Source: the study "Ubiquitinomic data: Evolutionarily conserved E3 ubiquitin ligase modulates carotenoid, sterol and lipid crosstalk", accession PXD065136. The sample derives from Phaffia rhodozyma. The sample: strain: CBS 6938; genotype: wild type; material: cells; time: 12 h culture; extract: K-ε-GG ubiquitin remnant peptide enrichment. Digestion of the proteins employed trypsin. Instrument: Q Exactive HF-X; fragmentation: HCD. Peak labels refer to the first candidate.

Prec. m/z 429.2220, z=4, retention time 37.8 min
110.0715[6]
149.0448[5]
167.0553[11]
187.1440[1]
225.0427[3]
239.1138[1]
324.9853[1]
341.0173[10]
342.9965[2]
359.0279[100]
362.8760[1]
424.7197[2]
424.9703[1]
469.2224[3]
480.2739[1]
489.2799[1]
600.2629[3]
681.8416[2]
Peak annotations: 469.2224 y3 +YMR, 600.2629 y4 +M, 681.8416 y11++, 239.1138 b2 +HT, 489.2799 b9++, 480.2739 b9-H2O++, 424.7197 p-H2O++++, 424.9703 p-NH3++++, 110.0715 immonium H
Call: HTLVVRPSSHMYMR
How sure: 0.90
Could also be: n/a
PTMs: none
Elemental formula: C74H120N24O19S2
Calculated mass: 1712.8603 Da
Matched intensity: 14%
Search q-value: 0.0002
Species: Phaffia rhodozyma
Measured neutral mass: 1712.859 Da